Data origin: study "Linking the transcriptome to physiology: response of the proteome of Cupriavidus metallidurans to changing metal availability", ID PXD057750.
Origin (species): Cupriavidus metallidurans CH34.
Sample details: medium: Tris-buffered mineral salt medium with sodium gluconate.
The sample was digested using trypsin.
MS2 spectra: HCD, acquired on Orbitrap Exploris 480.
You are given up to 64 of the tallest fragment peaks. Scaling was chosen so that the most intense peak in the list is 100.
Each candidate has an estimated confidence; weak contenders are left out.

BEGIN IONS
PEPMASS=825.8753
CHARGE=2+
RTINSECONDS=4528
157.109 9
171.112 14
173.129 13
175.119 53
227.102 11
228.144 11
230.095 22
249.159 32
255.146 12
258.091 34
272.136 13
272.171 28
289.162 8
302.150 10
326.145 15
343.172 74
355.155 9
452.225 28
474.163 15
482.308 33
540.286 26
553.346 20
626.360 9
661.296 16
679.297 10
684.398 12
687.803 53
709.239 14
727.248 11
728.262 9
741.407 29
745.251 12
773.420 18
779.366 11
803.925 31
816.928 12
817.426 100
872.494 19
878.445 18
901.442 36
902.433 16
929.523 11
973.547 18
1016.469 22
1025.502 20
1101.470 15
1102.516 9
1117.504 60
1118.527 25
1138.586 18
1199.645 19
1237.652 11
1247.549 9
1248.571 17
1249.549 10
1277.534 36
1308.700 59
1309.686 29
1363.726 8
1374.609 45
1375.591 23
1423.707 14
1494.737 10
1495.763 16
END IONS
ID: LYPC(cam)TN(deam)C(cam)GMAPLPR (very high)
Monoisotopic mass: 1649.7364 Da
Explained intensity: 35%
Backbone bonds with an ion: 11 of 13
Protein match: 5-methyltetrahydropteroyltriglutamate-homocysteine methyltransferase (metE, Q1LD42)
Taxon: Cupriavidus metallidurans
Neutral mass: 1649.736 Da
Residues whose order the peaks leave open: L1-Y2, P11-L12
Assigned peaks: 157.11 (y1-H2O), 175.12 (y1), 249.16 (a2), 255.15 (y2-NH3), 272.17 (y2), 474.16 (int PC(cam)TN(deam)), 482.31 (y4), 553.35 (y5), 679.30 (y12-NH3(2+)), 684.40 (y6), 687.80 (y12(2+)), 741.41 (y7), 901.44 (y8), 1016.47 (y9), 1117.50 (y10), 1277.53 (y11), 1374.61 (y12)